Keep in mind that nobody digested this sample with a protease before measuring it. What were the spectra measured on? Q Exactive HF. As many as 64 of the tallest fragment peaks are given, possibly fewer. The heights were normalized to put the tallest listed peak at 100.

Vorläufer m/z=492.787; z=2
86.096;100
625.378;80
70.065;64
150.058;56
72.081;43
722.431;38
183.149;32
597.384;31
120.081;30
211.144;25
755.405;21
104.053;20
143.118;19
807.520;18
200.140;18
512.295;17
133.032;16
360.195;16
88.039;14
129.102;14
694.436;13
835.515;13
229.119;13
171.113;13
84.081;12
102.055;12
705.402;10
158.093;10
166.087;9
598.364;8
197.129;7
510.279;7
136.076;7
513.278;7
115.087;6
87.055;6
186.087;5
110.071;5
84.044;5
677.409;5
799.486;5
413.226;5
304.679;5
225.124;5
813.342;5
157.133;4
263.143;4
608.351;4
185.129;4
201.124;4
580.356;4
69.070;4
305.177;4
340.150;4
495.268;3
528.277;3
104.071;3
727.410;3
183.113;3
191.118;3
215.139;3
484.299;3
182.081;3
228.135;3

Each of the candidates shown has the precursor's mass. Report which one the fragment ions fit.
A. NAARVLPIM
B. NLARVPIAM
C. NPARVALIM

The peptide is NAARVLPIM (A). Matched b and y ions stand at 10 for A, 3 for B and 5 for C.

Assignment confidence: 0.99
Fragment assignments:
P immonium 70.065
V immonium 72.081
L/I immonium 86.096
a1 87.055
M immonium 104.053
y1 150.058
a2 158.093
LP-CO internal 183.149
b2 186.087
LP internal 211.144
y2 263.143
b6-NH3++ 304.679
y3 360.195
b4 413.226
a5 484.299
b5-NH3 495.268
b5 512.295
a6 597.384
b6-NH3 608.351
b6 625.378
a7 694.436
b7-NH3 705.402
b7 722.431
y7 799.486
a8 807.520
b8 835.515